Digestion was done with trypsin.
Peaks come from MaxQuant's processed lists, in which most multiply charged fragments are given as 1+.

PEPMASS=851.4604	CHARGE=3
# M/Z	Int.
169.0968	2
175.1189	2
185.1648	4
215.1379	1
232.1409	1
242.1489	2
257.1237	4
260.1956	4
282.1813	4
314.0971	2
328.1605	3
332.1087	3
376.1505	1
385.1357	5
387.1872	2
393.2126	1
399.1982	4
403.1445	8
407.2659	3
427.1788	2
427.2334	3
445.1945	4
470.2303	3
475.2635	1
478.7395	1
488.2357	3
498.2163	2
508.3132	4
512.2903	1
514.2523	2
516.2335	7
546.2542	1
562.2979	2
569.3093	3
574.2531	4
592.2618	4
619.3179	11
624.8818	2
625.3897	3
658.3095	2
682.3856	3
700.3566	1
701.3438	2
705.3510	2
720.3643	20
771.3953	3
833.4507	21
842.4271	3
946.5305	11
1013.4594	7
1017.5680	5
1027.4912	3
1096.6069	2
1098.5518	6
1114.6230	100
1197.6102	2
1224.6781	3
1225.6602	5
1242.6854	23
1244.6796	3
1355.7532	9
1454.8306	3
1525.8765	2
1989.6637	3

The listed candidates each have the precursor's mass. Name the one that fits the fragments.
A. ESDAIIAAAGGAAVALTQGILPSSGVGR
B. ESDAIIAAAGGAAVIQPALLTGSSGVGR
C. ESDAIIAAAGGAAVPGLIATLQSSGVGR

B, that is, ESDAIIAAAGGAAVIQPALLTGSSGVGR.

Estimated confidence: 0.99
Assignments: 1114.6230 y12, 1242.6854 y13, 833.4507 y9, 720.3643 y8, 619.3179 y7, 946.5305 y10, 1355.7532 y14, 403.1445 b4, 516.2335 b5, 1098.5518 b13, 385.1357 b4-H2O, 1017.5680 y11, 1225.6602 y13-NH3, 282.1813 int PAL, 257.1237 int AAGG, 771.3953 b8, 1027.4912 b12, 488.2357 a5, 842.4271 b9, 332.1087 b3, 1224.6781 y13-H2O, 1454.8306 y15, 1096.6069 y12-H2O, 242.1489 int IQ, 175.1189 y1, 169.0968 int PA, 1525.8765 y16, 498.2163 b5-H2O, 1197.6102 b14, 314.0971 b3-H2O, 562.2979 y6, 387.1872 int SDAI, 700.3566 b7, 232.1409 y2, 215.1379 int LT, 475.2635 y5